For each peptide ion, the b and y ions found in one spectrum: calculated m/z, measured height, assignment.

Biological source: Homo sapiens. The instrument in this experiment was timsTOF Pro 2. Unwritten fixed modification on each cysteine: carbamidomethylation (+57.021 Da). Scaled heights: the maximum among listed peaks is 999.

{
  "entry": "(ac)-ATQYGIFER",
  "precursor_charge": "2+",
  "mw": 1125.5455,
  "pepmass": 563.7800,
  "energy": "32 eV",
  "data": {"304.162": [289, "y2"], "343.161": [178, "b3"], "451.230": [999, "y3"], "563.246": [222, "b5"], "564.314": [524, "y4"], "676.330": [225, "b6"]}
}

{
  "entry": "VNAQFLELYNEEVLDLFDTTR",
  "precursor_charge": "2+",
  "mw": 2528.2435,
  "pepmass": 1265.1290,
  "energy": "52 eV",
  "data": {"560.283": [834, "b5"], "639.310": [99, "y5"], "673.367": [680, "b6"], "752.394": [999, "y6"], "802.409": [220, "b7"], "915.493": [604, "b8"], "1079.573": [944, "y9"], "1450.685": [220, "b12"]}
}

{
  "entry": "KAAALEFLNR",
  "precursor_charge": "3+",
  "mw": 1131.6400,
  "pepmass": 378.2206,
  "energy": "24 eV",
  "data": {"271.176": [146, "b3"], "275.161": [222, "y4²⁺"], "289.162": [226, "y2"], "342.214": [186, "b4"], "402.246": [999, "y3"], "455.298": [620, "b5"], "549.314": [871, "y4"], "584.340": [295, "b6"], "678.357": [307, "y5"], "731.409": [221, "b7"], "791.441": [133, "y6"], "862.478": [86, "y7"]}
}

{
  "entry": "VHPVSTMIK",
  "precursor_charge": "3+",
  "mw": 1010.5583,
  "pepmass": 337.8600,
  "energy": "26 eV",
  "data": {"237.135": [946, "b2"], "260.197": [999, "y2"], "334.187": [754, "b3"], "391.237": [570, "y3"], "433.256": [894, "b4"], "492.285": [421, "y4"]}
}

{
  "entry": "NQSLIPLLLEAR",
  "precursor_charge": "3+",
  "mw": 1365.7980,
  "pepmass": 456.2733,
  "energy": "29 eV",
  "data": {"243.109": [337, "b2"], "246.156": [375, "y2"], "330.141": [242, "b3"], "375.199": [745, "y3"], "443.225": [375, "b4"], "488.283": [401, "y4"], "556.309": [185, "b5"], "601.367": [999, "y5"], "653.362": [303, "b6"], "714.451": [409, "y6"], "766.446": [185, "b7"], "811.504": [583, "y7"], "879.530": [276, "b8"], "1124.704": [34, "y10"]}
}

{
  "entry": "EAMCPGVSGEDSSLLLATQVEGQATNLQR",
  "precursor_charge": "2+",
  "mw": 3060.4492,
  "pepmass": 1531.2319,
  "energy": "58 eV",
  "data": {"492.158": [579, "b4"], "530.305": [950, "y4"], "631.352": [703, "y5"], "646.232": [888, "b6"], "832.333": [999, "b8"], "887.469": [481, "y8"], "1016.512": [247, "y9"], "1133.424": [308, "b11"]}
}

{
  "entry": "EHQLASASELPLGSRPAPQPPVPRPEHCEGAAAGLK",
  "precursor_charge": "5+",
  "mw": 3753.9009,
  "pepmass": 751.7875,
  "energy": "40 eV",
  "data": {"267.109": [257, "b2"], "317.218": [401, "y3"], "388.255": [353, "y4"], "395.167": [323, "b3"], "459.293": [395, "y5"], "579.289": [999, "b5"], "582.288": [640, "b11²⁺"], "666.321": [341, "b6"], "716.394": [401, "y8"], "737.358": [467, "b7"], "746.870": [132, "y14²⁺"], "796.404": [377, "y15²⁺"], "844.930": [610, "y16²⁺"], "876.424": [245, "y9"], "893.457": [640, "y17²⁺"], "921.479": [389, "b18²⁺"], "953.432": [239, "b9"], "1013.483": [191, "y10"]}
}

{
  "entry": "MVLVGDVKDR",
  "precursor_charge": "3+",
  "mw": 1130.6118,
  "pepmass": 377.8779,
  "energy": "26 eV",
  "data": {"345.182": [999, "y6²⁺"], "394.717": [508, "y7²⁺"], "418.241": [481, "y3"], "517.309": [324, "y4"], "632.336": [275, "y5"], "689.358": [475, "y6"], "788.426": [680, "y7"], "901.510": [292, "y8"]}
}

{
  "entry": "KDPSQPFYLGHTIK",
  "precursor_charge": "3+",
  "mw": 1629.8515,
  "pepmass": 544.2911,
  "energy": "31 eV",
  "data": {"327.166": [446, "b6²⁺"], "361.245": [696, "y3"], "428.214": [589, "b4"], "498.303": [345, "y4"], "538.300": [606, "y9²⁺"], "555.325": [999, "y5"], "556.273": [535, "b5"], "567.285": [208, "b10²⁺"], "653.325": [476, "b6"], "668.409": [482, "y6"], "686.338": [464, "b12²⁺"], "694.372": [749, "y12²⁺"], "800.394": [291, "b7"], "831.472": [719, "y7"], "963.457": [345, "b8"], "978.541": [410, "y8"], "1075.594": [220, "y9"], "1203.652": [345, "y10"]}
}

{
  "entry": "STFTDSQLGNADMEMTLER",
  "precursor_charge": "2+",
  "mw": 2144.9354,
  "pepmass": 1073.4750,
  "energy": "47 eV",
  "data": {"304.162": [525, "y2"], "417.246": [554, "y3"], "437.203": [999, "b4"], "518.293": [783, "y4"], "552.230": [352, "b5"], "639.262": [417, "b6"], "649.334": [690, "y5"], "767.321": [554, "b7"], "778.376": [589, "y6"], "880.405": [848, "b8"], "909.417": [518, "y7"], "937.426": [266, "b9"], "1024.444": [489, "y8"], "1051.469": [402, "b10"], "1095.481": [546, "y9"], "1122.506": [180, "b11"], "1209.524": [460, "y10"], "1237.533": [374, "b12"], "1266.545": [410, "y11"], "1368.574": [568, "b13"], "1379.629": [841, "y12"], "1497.616": [237, "b14"], "1507.688": [539, "y13"]}
}

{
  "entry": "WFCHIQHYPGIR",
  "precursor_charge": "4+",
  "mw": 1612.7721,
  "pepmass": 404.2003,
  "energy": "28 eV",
  "data": {"288.203": [620, "y2"], "334.155": [656, "b2"], "345.224": [681, "y3"], "371.703": [429, "y6²⁺"], "442.277": [999, "y4"], "494.186": [101, "b3"], "560.804": [464, "y9²⁺"], "605.341": [454, "y5"], "714.354": [308, "y11²⁺"], "742.399": [383, "y6"], "744.329": [126, "b5"], "870.458": [217, "y7"], "872.387": [212, "b6"], "983.542": [136, "y8"], "1009.446": [45, "b7"]}
}

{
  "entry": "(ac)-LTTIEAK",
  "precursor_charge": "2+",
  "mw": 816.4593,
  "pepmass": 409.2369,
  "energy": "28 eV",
  "data": {"218.150": [576, "y2"], "347.193": [999, "y3"], "358.197": [235, "b3"], "460.277": [515, "y4"], "471.281": [714, "b4"], "600.324": [423, "b5"], "671.361": [301, "b6"]}
}